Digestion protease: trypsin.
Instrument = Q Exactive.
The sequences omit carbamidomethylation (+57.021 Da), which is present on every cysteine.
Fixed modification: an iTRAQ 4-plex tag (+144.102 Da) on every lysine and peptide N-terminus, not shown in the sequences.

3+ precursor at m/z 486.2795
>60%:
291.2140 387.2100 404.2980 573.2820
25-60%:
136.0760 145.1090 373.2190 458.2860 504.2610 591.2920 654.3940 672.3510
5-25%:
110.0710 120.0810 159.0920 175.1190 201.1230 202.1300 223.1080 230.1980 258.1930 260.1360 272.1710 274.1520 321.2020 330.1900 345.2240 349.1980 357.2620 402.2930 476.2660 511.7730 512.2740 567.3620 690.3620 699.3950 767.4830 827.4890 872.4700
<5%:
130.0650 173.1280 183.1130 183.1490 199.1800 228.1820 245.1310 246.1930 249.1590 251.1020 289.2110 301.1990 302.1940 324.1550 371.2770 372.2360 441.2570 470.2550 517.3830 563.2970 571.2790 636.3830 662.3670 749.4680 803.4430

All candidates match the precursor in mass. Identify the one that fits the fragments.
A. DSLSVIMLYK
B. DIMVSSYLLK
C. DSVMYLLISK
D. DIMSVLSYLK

It's D: DIMSVLSYLK.

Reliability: firm
Ion assignments: 291.2140: y1, 573.2820: b4-H2O, 404.2980: y2, 373.2190: b2, 136.0760: immonium Y, 591.2920: b4, 654.3940: y4, 672.3510: b5-H2O, 504.2610: b3, 145.1090: tag ion, 260.1360: b1, 223.1080: SY-CO internal, 567.3620: y3, 690.3620: b5, 345.2240: a2, 476.2660: a3, 872.4700: b7-H2O, 767.4830: y5, 201.1230: LS internal, 251.1020: SY internal, 803.4430: b6, 662.3670: a5, 563.2970: a4, 173.1280: LS-CO internal, 183.1130: LS-H2O internal, 245.1310: IM internal, 636.3830: y4-H2O, 749.4680: y5-H2O